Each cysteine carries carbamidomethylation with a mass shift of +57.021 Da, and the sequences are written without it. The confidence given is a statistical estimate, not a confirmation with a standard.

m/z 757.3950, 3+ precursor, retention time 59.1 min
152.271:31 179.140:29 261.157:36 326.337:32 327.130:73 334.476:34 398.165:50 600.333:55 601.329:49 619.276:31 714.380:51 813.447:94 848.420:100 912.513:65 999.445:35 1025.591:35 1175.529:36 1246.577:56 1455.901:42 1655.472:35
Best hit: YPPETFLPNDALVVNPLNEK, probability 90%
Mods: none; Formula: C105H160N24O32; Mass error: +0.1 ppm; Explained intensity: 54%; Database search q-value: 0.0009; Taxon: Caenorhabditis elegans
Explained peaks: 327.130: int(PND), 398.165: int(PNDA), 600.333: y5, 714.380: y6, 813.447: y7, 848.420: b7, 912.513: y8, 1025.591: y9

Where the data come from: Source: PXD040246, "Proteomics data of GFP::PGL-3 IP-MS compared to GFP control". The biological source of the sample is Caenorhabditis elegans. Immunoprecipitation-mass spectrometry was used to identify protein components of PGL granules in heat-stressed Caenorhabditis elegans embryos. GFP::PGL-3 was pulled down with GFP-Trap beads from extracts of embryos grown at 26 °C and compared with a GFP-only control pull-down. The digesting enzyme was trypsin. Mass spectrometer: Orbitrap Exploris 480. Fragmentation method: HCD.